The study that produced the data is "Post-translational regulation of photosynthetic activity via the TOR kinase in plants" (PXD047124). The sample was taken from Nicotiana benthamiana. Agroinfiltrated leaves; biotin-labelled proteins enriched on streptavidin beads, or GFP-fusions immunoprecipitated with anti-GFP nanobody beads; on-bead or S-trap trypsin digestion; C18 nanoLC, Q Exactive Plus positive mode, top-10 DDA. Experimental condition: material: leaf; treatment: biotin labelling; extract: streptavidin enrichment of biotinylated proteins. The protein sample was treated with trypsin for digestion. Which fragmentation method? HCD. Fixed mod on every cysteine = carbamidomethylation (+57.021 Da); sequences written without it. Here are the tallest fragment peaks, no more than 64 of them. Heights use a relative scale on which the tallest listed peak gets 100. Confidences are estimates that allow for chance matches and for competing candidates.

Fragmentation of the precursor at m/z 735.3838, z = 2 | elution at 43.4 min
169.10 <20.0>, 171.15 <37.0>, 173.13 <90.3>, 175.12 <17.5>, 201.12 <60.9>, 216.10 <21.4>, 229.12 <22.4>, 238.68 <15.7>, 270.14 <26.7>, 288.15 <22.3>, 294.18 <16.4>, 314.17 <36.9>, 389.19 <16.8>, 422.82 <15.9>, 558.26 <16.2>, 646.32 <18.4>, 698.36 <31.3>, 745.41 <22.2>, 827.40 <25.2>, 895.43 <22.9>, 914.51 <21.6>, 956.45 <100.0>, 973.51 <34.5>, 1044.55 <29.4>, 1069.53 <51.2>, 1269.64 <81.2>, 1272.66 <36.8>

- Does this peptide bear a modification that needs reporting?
  Nope.

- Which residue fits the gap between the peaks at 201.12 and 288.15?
  The gap comes to 87.03. The residue that fits is serine (S), residue mass 87.03.

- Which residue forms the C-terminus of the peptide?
  Residue: arginine (R).

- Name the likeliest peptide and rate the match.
  TVSLLEEYFNVR
Match confidence: secure, 99%
Competing matches: -

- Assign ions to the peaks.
  956.45	y7
173.13	a2
1269.64	y10
201.12	b2
1069.53	y8
698.36	y5
270.14	b3-H2O
827.40	y6
288.15	b3
175.12	y1

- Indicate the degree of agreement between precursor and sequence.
  Theory gives m/z 735.3854; the error is then -2.1 ppm.

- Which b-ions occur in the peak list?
  b2 and b3.

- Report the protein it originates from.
  Eukaryotic translation initiation factor isoform 4G-1-like isoform X1 (LOC104244756, A0A1U7YH21, Nicotiana sylvestris), residues 616 to 627; it is shared, with other genes numbering 1.